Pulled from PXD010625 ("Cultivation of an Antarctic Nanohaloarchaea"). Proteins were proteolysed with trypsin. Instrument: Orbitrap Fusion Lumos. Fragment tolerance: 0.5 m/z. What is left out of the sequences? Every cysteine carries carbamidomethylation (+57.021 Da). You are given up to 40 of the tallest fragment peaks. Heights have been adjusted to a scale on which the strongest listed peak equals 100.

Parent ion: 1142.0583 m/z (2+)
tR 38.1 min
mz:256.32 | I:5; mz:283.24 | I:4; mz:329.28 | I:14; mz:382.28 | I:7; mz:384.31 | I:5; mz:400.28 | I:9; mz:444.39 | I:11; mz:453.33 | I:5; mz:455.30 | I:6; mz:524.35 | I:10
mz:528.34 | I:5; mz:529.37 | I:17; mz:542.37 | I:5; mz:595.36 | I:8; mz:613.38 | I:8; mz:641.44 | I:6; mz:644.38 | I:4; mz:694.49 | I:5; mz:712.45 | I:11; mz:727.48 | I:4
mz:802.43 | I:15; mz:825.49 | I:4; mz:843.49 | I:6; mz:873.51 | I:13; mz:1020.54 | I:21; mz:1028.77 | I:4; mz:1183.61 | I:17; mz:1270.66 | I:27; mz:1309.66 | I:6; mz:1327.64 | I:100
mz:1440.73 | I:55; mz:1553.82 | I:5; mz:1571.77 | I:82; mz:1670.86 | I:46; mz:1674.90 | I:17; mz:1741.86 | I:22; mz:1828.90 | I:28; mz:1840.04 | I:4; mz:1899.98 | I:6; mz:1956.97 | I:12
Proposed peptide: ALAAGASAVMLGSYFAGTDEAPGR
ID confidence: firm, 99%
Mods: none; Monoisotopic mass: 2282.1001 Da; Cleavages seen: 18 of 23; Neutral mass: 2282.102 Da; Order not fixed by the main ion series: A1-A3, G17-T18, P22-R24
Matched peaks: y3 = 329.28 | y4 = 400.28 | y5 = 529.37 | y6 = 644.38 | y8 = 802.43 | y9 = 873.51 | y10 = 1020.54 | y11 = 1183.61 | y12 = 1270.66 | y13 = 1327.64 | y14 = 1440.73 | y15 = 1571.77 | y16 = 1670.86 | y17 = 1741.86 | y18 = 1828.90 | y19 = 1899.98 | y20 = 1956.97 | b3 = 256.32 | b5 = 384.31 | b6 = 455.30 | b7 = 542.37 | b8 = 613.38 | b9 = 712.45 | b10 = 843.49 | y4-H2O = 382.28 | y7-H2O = 727.48 | y13-H2O = 1309.66 | y15-H2O = 1553.82 | b7-H2O = 524.35 | b8-H2O = 595.36 | b9-H2O = 694.49 | b10-H2O = 825.49